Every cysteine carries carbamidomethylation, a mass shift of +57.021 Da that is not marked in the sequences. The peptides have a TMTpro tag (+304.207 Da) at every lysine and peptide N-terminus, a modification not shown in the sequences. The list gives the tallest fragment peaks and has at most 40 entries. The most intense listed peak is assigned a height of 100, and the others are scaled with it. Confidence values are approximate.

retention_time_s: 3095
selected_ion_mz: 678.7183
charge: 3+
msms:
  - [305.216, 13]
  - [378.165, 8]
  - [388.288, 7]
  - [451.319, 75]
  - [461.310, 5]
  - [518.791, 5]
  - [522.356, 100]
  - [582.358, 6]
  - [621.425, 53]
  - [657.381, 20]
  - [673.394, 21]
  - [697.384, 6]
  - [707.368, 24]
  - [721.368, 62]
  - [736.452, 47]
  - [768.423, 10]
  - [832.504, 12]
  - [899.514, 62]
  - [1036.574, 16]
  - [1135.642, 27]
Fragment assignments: y1 (451.319); y2 (522.356); y3 (621.425); y4 (736.452); y5 (899.514); b1 (461.310); b3 (673.394); b6 (1036.574); b6++ (518.791); b7 (1135.642); b9++ (707.368); internal VYD (378.165); intact tag (305.216)
Top candidate: RPDVTYVYDVAK
Match confidence: 90%
Mods: only the fixed ones; Monoisotopic mass: 2033.1443 Da; Error: -5.5 ppm; Share of listed intensity explained: 79%; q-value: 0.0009; Precursor neutral mass: 2033.133 Da; Order taken from the database: P2-D3, V4-Y6

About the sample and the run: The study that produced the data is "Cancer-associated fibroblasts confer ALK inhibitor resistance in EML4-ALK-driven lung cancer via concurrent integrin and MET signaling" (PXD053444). The origin of the sample is Homo sapiens. Sample conditions: run type: fraction series; extract: whole proteome (no phospho-enrichment); tmt channels: vehicle (DMSO) or ALK inhibitor (AL1), monoculture or coculture with fibroblasts, 4 replicates each; fraction: 15. The protease here was trypsin. Measured on Q Exactive.